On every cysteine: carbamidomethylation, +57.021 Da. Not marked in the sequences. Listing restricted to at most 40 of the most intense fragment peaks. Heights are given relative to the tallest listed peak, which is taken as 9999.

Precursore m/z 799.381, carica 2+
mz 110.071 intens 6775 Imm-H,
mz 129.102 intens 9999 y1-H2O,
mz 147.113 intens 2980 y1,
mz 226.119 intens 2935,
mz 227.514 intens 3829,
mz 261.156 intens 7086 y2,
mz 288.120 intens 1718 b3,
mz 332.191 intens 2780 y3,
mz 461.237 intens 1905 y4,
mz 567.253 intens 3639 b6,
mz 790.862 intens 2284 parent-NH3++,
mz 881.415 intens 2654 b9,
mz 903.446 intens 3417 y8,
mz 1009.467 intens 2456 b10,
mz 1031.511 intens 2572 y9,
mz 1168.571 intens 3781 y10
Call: ADTAAHQSVQQEANK
Certainty: very high, 99%
Modifications: none
Molecular formula: C64H104N22O26
Theoretical neutral mass: 1596.7492 Da
Explained intensity: 89%
Bond coverage: 10 of 14
Taxon: Myxococcus xanthus
Observed mass: 1596.747 Da
Residues the ladder does not order: A1-T3, S8-V9

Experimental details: Origin (species): Myxococcus xanthus DK 1622. Conditions of this sample: strain: DK1622 derivative. The peptides result from digestion with trypsin. Acquisition was done on Q Exactive.